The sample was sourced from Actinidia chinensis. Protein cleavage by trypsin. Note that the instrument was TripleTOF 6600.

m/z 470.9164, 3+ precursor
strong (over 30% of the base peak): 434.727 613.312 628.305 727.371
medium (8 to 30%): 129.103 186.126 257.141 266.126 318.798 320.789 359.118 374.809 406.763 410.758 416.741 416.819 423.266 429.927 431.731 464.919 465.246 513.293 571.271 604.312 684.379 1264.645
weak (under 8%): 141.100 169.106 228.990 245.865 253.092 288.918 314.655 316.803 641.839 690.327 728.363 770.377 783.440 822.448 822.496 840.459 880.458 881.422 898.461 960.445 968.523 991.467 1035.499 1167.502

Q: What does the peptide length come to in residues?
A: Peptide length = 12 residues.

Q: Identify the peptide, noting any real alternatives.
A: GKEQQLVDHQTK, probability 0.99

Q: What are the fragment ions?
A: 129.103 y1-18, 186.126 b2, 253.092 int DH, 257.141 y4(2+), 266.126 int HQ, 314.655 y5(2+), 464.919 precursor-18(3+), 465.246 precursor-17(3+), 604.312 y10-18(2+), 613.312 y10(2+), 628.305 y5, 684.379 b6, 727.371 y6, 783.440 b7, 822.448 y7-18, 840.459 y7, 880.458 b8-18, 881.422 b8-17, 898.461 b8, 968.523 y8, 1264.645 b11